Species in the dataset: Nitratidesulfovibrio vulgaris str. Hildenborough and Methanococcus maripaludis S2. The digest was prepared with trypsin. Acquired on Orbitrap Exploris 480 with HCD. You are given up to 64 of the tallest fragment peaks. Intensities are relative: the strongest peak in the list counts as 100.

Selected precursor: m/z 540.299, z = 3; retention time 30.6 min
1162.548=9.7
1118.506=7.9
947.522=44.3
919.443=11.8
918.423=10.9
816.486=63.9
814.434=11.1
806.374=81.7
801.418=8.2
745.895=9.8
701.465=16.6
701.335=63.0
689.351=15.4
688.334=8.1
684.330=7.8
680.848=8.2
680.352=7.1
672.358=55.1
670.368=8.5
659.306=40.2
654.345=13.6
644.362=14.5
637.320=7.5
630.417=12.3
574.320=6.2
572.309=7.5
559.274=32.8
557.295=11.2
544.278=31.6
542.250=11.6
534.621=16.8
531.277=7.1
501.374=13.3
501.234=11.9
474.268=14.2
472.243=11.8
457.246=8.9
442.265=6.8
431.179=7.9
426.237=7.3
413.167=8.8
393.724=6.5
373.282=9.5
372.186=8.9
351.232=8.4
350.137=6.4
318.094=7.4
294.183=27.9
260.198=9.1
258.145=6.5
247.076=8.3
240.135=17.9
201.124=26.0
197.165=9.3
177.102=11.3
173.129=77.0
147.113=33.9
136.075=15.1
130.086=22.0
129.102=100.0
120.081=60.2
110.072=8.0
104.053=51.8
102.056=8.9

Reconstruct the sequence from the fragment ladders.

Precursor m/z 540.299 at 3+ works out to 1617.875 Da neutral mass.

y ions read from the C-terminal end; the starting point is water plus a proton (19.018):
y1 147.113: +128.095 = K
y2 260.198: +113.085 = L/I
y3 373.282: +113.084 = L/I
y4 501.374: +128.092 = K
y5 630.417: +129.043 = E
y6 701.465: +71.048 = A
y7 816.486: +115.021 = D
y8 947.522: +131.036 = M
Difference between MH+ and the last y ion: 671.36 = a gap that this step does not resolve

b ladder as read from the N-terminus, with a proton (1.007) as the base:
b ion 472.243: +471.236 = a gap that this step does not resolve
b ion 559.274: +87.031 = S
b ion 672.358: +113.084 = L/I
b ion 918.423: +246.065 = tentatively D + M, order unknown
b ion 1118.506: +200.083 = tentatively A + E, order unknown

Combined: (471.236 Da)SLMDAEKLLK. These steps give only the mass of each gap. Each L may be isoleucine.

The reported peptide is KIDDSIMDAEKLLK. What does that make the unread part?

The gap of 471.236 is KIDD, calculated 471.233.
Its calculated mass is 1617.865 Da, and the precursor gives 1617.875.

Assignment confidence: confident, 99%
Peak identities: 129.102: y1-H2O+; 816.486: y7+; 672.358: b6+; 104.053: immonium M; 947.522: y8+; 147.113: y1+; 559.274: b5+; 130.086: y1-NH3+; 534.621: p-NH3+++; 701.465: y6+; 689.351: y12++; 644.362: a6+; 474.268: y8++; 654.345: b6-H2O+; 501.374: y4+; 630.417: y5+; 472.243: b4+; 542.250: b5-NH3+; 918.423: b8+; 745.895: y13++; 373.282: y3+; 260.198: y2+; 102.056: immonium E; 351.232: y6++; 680.848: y12-NH3++; 1118.506: b10+; 431.179: IDDS internal; 318.094: DDS internal; 680.352: b12++; 531.277: a5+; 442.265: AEKL internal; 574.320: y10++
Likely also present: SLEKNEIFDSYFK, charge 3, m/z 540.61; its peaks: 201.124: b2+; 294.183: y2+; 457.246: y3+; 544.278: y4+; 572.309: b5+; 659.306: y5+; 806.374: y6+; 814.434: b7+; 1162.548: y9+